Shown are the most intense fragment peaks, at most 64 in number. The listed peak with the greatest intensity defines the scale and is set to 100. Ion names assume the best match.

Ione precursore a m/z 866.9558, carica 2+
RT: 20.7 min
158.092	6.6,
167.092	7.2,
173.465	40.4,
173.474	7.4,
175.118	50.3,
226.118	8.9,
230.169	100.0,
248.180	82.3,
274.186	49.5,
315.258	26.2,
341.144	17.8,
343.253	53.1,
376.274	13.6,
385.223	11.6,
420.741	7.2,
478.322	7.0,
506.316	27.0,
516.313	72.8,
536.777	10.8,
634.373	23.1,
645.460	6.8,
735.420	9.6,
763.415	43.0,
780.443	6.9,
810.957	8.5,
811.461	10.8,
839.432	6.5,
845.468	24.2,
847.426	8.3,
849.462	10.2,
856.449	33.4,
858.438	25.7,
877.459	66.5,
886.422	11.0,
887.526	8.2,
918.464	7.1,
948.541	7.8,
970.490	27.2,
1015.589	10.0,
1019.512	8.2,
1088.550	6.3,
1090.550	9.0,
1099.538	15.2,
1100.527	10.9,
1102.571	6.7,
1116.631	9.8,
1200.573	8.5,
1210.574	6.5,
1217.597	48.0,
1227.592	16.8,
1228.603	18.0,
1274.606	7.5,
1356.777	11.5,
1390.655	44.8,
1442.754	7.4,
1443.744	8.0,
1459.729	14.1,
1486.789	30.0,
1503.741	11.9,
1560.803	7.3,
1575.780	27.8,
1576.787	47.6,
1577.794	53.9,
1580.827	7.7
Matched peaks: 175.118: y(1) +R; 274.186: y(2) +V; 516.313: y(4) +LE; 856.449: y(7) +PQD; 970.490: y(8) +N; 1099.538: y(9) +E; 1227.592: y(10) +Q; 1390.655: y(11) +Y; 343.253: b(1) +[TMT6plex]-L; 506.316: b(2) +Y; 634.373: b(3) +Q; 763.415: b(4) +E; 877.459: b(5) +N; 1102.571: b(7) +PQ; 1217.597: b(8) +D; 1459.729: b(10) +LE; 158.092: y(1)-NH3; 1210.574: y(10)-NH3; 1200.573: b(8)-NH3; 315.258: a(1); 478.322: a(2); 735.420: a(4); 849.462: a(5); 858.438: p-NH3^2+; 226.118: int PQ; 341.144: int ENP; 230.169: cleaved tag; 1228.603: y(10) isotope
Candidates:
- [TMT6plex]-LYQENPQDLEVR (0.99)
Precursor mass error: -1.4 ppm
From protein: Tetratricopeptide repeat protein 1 (CTHT_0023040, G0S4P3)
Position in protein: 665-676
Observed mass: 1731.897 Da
Order taken from the database: P6-Q7, L9-E10

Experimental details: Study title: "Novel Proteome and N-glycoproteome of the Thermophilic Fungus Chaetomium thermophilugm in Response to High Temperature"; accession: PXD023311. The sample was sourced from Thermochaetoides thermophila. The sample: strain: CGMCC 3.17990; material: mycelium; medium: CCM medium; time: 3 days growth; temperature: 30, 50 and 55 °C mixed in one TMT set; fraction: 5. Protein digestion was performed with trypsin. The spectra come from Q Exactive Plus, and fragmentation was by HCD.